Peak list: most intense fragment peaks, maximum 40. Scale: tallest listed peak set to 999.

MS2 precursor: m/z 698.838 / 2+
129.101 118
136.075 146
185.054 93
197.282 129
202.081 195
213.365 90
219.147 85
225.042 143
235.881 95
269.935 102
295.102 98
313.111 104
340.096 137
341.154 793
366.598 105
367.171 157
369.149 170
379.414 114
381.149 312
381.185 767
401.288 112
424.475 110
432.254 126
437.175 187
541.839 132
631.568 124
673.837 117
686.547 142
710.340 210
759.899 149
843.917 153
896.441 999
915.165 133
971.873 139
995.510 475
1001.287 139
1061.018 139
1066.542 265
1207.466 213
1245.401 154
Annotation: {"710.340": "y6", "896.441": "y8 +SV", "995.510": "y9 +V", "1066.542": "y10 +A", "202.081": "b2 +NS", "185.054": "b2-NH3", "313.111": "b3-H2O", "136.075": "imm(Y)"}
Peptide matches:
  NSEAVSVESVYGR (prob. 90%)
Mods: none; Intensity explained: 30%; Bonds covered: 5 of 12; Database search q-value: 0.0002; Neutral mass: 1395.661 Da

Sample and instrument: The sample analysed here came from Arabidopsis thaliana. Soluble leaf proteins immunoprecipitated with anti-YFP µMACS beads; TCA precipitation, microwave trypsin digestion, optional Phoenix cleanup; nanoAcquity C18 90-min gradient, Q Exactive DDA top12 HCD; MaxQuant. Recorded for this sample: strain: Col-0; extract: anti-YFP co-immunoprecipitate. Protease: trypsin. These spectra were measured on Q Exactive. The software merged each recognised isotope cluster into one peak at charge 1.